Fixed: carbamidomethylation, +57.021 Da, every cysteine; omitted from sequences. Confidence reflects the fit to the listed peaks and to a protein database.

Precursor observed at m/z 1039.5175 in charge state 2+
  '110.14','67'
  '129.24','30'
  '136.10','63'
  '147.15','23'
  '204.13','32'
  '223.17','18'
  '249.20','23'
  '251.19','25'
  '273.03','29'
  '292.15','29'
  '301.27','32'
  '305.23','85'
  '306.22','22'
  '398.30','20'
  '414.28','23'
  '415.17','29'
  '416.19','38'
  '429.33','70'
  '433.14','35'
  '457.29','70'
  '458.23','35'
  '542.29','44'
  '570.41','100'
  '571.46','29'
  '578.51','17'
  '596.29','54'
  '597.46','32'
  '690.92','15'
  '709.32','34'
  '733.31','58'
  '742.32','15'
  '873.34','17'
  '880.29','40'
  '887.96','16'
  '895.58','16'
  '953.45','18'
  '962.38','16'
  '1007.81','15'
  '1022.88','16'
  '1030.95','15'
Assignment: GVYHLYKDETYLYQTGK
Assignment confidence: 99%
Not ruled out: -
Modified residues: none | Molecular formula: C97H140N22O29 | Theoretical neutral mass: 2077.0157 Da | Mass error: +2.3 ppm | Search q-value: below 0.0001 | Precursor neutral mass: 2077.020 Da | Stretches of unproven order: G1-Y3, K7-Y11
Labelled peaks: 110.14 (immonium H), 129.24 (a2 or y1-H2O), 136.10 (immonium Y), 147.15 (y1), 204.13 (y2), 292.15 (a3), 305.23 (y3), 415.17 (y4-H2O), 433.14 (y4), 457.29 (b4), 542.29 (a5), 570.41 (b5), 571.46 (b5 isotope), 596.29 (y5), 709.32 (y6), 733.31 (b6), 880.29 (y14++)

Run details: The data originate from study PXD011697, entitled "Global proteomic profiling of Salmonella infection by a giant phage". Sample: Salmonella phage SPN3US. Recorded for this sample: material: cells; medium: M9CA medium with glucose. Digestion of the proteins employed trypsin. Mass spectrometer: Orbitrap Fusion Lumos. Fragment tolerance: 0.5 m/z.